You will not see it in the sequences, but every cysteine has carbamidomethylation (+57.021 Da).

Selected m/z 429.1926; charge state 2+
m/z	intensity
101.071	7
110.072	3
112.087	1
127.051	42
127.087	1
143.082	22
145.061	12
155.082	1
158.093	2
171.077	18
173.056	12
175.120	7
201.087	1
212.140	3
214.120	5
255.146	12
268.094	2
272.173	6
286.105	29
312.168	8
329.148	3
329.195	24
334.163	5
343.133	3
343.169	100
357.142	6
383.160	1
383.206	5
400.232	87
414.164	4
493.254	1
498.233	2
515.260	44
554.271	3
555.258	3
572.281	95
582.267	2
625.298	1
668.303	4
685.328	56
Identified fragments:
ion	m/z
y1 +R	175.120
y2 +P	272.173
y3 +G	329.195
y4 +A	400.232
y5 +D	515.260
y6 +G	572.281
y7 +P(ox)	685.328
y7^2	343.169
b2 +GD	173.056
b3 +P(ox)	286.105
y1-NH3	158.093
y2-NH3	255.146
y3-NH3	312.168
y4-NH3	383.206
y5-NH3	498.233
y6-H2O	554.271
y6-NH3	555.258
y7-NH3	668.303
y7-H2O^2	334.163
b3-H2O	268.094
a2	145.061
internal GP-CO	127.087
internal P(ox)G-CO	143.082
internal GP	155.082
internal P(ox)G	171.077
internal P(ox)GDA	357.142
internal P(ox)GDAG	414.164
imm. R-NH3	112.087
Putative peptide: GDP(ox)GDAGPR
Posterior probability: 90%
Molecular formula: C33H52N12O15
Calculated monoisotopic mass: 856.3675 Da
Mass error: +3.7 ppm
Matched intensity: 89%
Bond coverage: 7 of 8
Species: Homo sapiens
Measured neutral mass: 856.371 Da
Residues the ladder does not order: G1-D2

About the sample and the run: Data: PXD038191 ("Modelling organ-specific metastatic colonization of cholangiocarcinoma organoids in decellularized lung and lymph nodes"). Sample origin: Homo sapiens. Sample conditions: material: decellularized lung tissue. Protease for the digest: trypsin. Mass spectrometer: Orbitrap Fusion Lumos. Fragmentation method: HCD.